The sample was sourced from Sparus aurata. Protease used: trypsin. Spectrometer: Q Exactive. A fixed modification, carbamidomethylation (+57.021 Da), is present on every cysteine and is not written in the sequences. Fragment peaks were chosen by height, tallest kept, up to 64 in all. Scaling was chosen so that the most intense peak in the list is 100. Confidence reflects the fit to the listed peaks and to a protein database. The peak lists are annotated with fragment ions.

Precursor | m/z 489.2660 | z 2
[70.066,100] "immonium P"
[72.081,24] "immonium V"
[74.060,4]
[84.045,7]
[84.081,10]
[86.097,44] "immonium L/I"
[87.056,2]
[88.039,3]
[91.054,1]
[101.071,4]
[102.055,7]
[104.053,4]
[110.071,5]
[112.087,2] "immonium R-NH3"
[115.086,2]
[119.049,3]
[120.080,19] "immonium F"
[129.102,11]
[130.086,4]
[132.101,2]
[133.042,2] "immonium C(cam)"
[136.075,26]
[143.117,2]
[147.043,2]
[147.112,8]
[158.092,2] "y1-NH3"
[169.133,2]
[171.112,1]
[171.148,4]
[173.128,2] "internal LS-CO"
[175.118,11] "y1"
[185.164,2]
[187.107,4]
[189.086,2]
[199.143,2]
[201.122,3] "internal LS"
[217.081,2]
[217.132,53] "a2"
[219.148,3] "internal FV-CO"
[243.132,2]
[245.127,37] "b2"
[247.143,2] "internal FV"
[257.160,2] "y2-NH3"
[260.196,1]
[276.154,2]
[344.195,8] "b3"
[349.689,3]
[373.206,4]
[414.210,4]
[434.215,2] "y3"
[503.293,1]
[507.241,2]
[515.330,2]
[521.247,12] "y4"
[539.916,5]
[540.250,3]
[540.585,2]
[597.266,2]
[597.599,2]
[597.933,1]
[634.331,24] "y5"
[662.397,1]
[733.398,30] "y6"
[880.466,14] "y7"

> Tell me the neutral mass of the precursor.
The m/z less the proton mass (1.00728), all multiplied by 2, is 976.517 Da.

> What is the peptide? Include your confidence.
PFVLSCVR - 0.99

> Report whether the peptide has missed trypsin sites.
The peptide contains none.

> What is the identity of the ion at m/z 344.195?
The peak at m/z 344.195 is the ion b3, which here means the first 3 residues (PFV), charge 1+.

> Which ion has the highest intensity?
The peak at m/z 70.066 is the ion immonium P, which here means the immonium ion of proline.

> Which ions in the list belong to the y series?
y1, y3, y4, y5, y6 and y7.